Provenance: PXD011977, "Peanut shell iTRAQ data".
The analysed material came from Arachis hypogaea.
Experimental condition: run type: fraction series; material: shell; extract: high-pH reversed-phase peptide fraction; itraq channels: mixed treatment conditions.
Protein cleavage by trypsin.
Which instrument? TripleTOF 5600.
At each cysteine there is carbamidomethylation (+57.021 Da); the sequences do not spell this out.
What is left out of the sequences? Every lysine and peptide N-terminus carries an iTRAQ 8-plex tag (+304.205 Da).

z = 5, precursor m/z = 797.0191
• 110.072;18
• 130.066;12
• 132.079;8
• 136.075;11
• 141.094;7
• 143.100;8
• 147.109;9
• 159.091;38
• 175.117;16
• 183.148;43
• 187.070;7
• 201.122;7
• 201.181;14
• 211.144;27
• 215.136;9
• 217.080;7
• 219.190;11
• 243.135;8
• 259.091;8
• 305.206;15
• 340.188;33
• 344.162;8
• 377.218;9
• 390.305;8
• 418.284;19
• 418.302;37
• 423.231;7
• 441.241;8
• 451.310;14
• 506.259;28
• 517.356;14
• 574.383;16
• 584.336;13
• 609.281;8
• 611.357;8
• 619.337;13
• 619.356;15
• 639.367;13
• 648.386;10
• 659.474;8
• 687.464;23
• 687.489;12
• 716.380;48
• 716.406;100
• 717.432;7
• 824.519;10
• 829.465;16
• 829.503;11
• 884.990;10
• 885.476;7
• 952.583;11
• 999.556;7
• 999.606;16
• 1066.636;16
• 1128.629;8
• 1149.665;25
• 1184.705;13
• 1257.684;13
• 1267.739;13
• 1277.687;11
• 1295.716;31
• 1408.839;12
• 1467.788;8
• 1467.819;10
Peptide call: IVGLHQNTQIGSTDITDTWEPLEEGLLPLETTR
Estimated confidence: secure, 99%
Alternatives: n/a
Error: -2.4 ppm
Bonds covered: 20 of 32
Precursor neutral mass: 3980.059 Da
Residues whose order the peaks leave open: G11-D14, I15-E20, P21-L22, E24-L26
Annotated peaks: H immonium (110.072), W immonium (159.091), y1 (175.117), PL-CO internal (183.148), EG internal (187.070), PL internal (211.144), TD internal (217.080), LE internal (243.135), EE internal (259.091), EPL internal (340.188), y3 (377.218), a1 (390.305), b1 (418.302), y4 (506.259), b2 (517.356), b3 (574.383), b8 2+ (584.336), y5 (619.337), b9-H2O 2+ (639.367), a4 (659.474), b4 (687.464), y6 (716.406), b5 (824.519), y7 (829.465), b14 2+ (884.990), b6 (952.583), b7 (1066.636), y10 (1128.629), b8-H2O (1149.665), y11 (1257.684), a9 (1267.739), b9 (1295.716), b10 (1408.839), y13 (1467.819)